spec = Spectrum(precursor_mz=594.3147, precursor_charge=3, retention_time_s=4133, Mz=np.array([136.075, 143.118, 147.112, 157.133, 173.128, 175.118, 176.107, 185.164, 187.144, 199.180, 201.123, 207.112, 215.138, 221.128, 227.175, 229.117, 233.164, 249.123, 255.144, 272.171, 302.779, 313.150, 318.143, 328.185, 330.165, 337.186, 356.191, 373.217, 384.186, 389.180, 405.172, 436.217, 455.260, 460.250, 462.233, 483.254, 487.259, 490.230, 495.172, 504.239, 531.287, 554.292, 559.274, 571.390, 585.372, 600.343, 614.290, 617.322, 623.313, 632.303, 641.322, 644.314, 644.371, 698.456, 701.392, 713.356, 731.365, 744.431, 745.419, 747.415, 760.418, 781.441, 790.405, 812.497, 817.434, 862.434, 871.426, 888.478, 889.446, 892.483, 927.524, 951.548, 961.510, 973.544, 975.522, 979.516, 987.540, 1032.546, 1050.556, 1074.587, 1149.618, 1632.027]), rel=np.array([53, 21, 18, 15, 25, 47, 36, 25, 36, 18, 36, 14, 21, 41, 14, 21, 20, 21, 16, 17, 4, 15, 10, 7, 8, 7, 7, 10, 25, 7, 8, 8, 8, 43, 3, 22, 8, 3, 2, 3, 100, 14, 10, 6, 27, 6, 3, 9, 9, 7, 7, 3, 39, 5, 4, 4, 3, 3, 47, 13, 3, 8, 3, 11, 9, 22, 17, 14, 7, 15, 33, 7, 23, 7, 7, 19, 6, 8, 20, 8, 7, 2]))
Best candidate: FTPSGAAVASFTIASTPR
Conf.: 0.99
PTMs: none | Elemental formula: C80H125N21O25 | Calculated monoisotopic mass: 1779.9155 Da | Mass error: +3.8 ppm | Cleavages seen: 14 of 17 | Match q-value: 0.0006 | Measured neutral mass: 1779.922 Da | Order not shown by the fragments: P3-G5
What each peak is: 175.118 -> y1; 187.144 -> internal TI-CO; 215.138 -> internal TI; 221.128 -> a2; 249.123 -> b2; 255.144 -> y2-NH3; 272.171 -> y2; 313.150 -> internal PSGA; 356.191 -> y3-NH3; 373.217 -> y3; 384.186 -> internal PSGAA; 460.250 -> y4; 462.233 -> a5; 483.254 -> internal PSGAAV; 490.230 -> b5; 531.287 -> y5; 614.290 -> b7-H2O; 632.303 -> b7; 644.371 -> y6; 713.356 -> b8-H2O; 731.365 -> b8; 745.419 -> y7; 817.434 -> y17^2+; 871.426 -> b10-H2O; 889.446 -> b10; 892.483 -> y8; 961.510 -> y9-H2O; 979.516 -> y9; 1032.546 -> y10-H2O; 1050.556 -> y10; 1149.618 -> y11

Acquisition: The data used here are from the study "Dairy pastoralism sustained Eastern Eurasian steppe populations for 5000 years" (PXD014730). Sample details: organism: Homo sapiens (ancient); material: dental calculus; extract: demineralized, SP3 protein extraction. The peptides come from proteins digested with trypsin. What were the spectra measured on? Q Exactive.